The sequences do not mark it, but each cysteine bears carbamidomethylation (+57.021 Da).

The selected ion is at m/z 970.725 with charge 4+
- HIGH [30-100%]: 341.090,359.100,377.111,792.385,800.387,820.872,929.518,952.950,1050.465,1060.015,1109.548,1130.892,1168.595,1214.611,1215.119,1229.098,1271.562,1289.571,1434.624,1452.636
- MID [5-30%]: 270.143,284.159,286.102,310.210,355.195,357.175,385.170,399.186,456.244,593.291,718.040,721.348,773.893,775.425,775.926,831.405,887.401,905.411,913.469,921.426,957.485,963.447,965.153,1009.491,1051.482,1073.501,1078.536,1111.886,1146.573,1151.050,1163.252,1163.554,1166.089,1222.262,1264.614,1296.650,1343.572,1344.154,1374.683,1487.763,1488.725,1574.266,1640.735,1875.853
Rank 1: ESCLGTTRPATDYPLVTLNEDRNILEEAQGYEPK
Probability: 0.99
Alternatives: none in contention
PTMs: only the fixed ones | Chemical formula: C166H263N45O60S | Calculated monoisotopic mass: 3878.8633 Da | Explained intensity: 63% | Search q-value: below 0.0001 | Order taken from the database: E1-C3, T6-R8, P9-A10, T11-D12, N19-E20, R22-I24, G30-K34
Peaks accounted for: 270.143 internal-PAT, 310.210 internal-PLV, 355.195 y3-18, 357.175 internal-LNE, 359.100 b3-18, 377.111 b3, 385.170 internal-PATD, 593.291 y5, 721.348 y6, 773.893 y13(2+), 792.385 y7, 831.405 y14(2+), 887.401 b8-18, 905.411 b8, 921.426 y8, 952.950 y16(2+), 1009.491 y17(2+), 1050.465 y9, 1060.015 y18(2+), 1073.501 b10, 1109.548 y19(2+), 1111.886 y29(3+), 1130.892 y30(3+), 1163.554 y10, 1166.089 y20(2+), 1168.595 y31(3+), 1214.611 y21(2+), 1215.119 y21(2+) M+1, 1271.562 b12-18, 1289.571 b12, 1434.624 b13-18, 1452.636 b13

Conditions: organism=Sparus aurata. Digestion: trypsin. Acquisition was done on Q Exactive.